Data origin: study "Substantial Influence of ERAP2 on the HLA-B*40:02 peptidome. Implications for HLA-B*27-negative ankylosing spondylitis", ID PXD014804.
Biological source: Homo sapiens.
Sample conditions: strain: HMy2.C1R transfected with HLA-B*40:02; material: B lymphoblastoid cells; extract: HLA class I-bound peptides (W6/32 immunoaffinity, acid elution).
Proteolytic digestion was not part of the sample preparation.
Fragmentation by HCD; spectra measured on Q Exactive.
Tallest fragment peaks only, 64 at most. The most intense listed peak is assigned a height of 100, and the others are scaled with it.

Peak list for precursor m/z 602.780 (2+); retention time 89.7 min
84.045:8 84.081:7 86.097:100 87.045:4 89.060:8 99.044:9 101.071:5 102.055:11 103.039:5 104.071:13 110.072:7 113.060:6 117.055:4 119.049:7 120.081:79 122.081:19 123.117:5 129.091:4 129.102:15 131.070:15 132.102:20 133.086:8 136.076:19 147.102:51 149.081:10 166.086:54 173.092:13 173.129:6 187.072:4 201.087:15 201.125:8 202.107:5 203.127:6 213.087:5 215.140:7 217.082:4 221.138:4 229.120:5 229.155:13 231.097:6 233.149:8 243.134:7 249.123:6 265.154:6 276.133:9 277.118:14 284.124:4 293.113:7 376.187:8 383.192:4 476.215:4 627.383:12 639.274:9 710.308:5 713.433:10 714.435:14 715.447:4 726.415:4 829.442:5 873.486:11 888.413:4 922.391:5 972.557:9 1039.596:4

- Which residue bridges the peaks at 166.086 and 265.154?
  Taking the difference yields 99.068, in agreement with valine (V), residue mass 99.068.

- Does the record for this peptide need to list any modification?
  No modification to report.

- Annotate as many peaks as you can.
  120.08  F immonium
166.09  y1
136.08  Y immonium
201.09  b2
173.09  a2
102.06  E immonium
639.27  b5
84.05  E-H2O immonium
265.15  y2
922.39  b8-H2O
101.07  Q immonium
710.31  b6
476.22  b4

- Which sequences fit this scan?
  AEFQYAETVF (confidence 99%)

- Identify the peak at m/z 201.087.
  m/z: 201.087 | Ion: b2 | Description: the first 2 residues (AE), charge 1+